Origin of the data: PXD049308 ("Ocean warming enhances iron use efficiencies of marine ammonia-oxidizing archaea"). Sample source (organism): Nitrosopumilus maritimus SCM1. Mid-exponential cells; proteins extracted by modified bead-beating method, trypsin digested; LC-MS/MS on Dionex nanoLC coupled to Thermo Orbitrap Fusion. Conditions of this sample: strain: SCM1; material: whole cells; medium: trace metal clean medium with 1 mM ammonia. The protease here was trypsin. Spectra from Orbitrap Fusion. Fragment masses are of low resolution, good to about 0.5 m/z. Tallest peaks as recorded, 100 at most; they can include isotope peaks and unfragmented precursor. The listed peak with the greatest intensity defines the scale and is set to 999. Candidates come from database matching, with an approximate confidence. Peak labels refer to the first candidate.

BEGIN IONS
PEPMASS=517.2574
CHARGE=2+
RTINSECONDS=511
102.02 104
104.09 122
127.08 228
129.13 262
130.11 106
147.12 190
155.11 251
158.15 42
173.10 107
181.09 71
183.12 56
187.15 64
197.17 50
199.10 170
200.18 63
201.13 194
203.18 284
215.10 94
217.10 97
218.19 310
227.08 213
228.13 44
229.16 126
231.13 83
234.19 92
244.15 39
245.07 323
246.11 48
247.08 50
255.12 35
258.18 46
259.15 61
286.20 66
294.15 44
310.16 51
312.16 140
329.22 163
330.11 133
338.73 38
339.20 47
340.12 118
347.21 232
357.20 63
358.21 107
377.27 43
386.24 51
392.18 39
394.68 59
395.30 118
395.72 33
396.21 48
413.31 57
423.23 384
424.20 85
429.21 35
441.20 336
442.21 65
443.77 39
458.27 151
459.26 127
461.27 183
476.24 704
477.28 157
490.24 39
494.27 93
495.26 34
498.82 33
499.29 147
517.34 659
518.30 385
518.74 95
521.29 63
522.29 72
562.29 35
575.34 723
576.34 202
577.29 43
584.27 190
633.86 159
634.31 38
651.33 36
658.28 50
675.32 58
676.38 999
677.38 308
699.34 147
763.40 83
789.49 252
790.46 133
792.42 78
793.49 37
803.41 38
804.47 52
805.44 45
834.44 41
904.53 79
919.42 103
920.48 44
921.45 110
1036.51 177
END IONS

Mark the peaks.
676.38  y6
575.34  y5
476.24  y4
441.20  b4-H2O
245.07  b2
218.19  y2
677.38  y6 isotope
129.13  y1-H2O
789.49  y7
347.21  y3
227.08  b2-H2O
576.34  y5 isotope
201.13  y2-NH3
147.12  y1
329.22  y3-H2O
477.28  y4 isotope
458.27  y4-H2O
790.46  y7 isotope
340.12  b3-H2O
395.30  y7++
358.21  b3
102.02  a1
217.10  a2
904.53  y8
442.21  b4-H2O isotope
658.28  y6-H2O
338.73  y6++

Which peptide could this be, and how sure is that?
EDLTVEEAK
Confidence: 0.99